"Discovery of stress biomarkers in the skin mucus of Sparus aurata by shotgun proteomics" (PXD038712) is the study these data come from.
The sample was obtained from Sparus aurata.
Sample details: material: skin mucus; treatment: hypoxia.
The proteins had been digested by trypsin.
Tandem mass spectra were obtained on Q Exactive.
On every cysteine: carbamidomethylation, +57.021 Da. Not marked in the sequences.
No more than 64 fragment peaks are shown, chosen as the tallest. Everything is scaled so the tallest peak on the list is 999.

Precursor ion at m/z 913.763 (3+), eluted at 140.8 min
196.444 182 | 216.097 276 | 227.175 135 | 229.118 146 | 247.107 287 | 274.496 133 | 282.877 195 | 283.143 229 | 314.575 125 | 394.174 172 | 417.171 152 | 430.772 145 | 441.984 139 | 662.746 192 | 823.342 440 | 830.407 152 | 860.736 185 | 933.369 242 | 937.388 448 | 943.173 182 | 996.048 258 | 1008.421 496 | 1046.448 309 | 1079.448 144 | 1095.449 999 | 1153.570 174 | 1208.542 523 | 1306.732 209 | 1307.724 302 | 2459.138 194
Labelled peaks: y7 (823.342), y8 (937.388), y9 (1008.421), y10 (1095.449), y11 (1208.542), b2 (216.097), b4 (417.171), b9 (933.369), b10 (1046.448), internal-LL (227.175), internal-DL (229.118)
Best match: SQNSWGTGDLLATSLISANGEEMAMR
Match probability: 90%
Modifications: none
Chemical formula: C113H183N33O42S2
Calculated mass: 2738.2640 Da
Matched intensity: 54%
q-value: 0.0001
Protein: Lamin A (LMNA, A0A671W445)
Location: 542-567
Protein's organism: Sparus aurata
Order not fixed by the main ion series: S1-Q2, N3-S4, W5-D9, L11-L15, G20-R26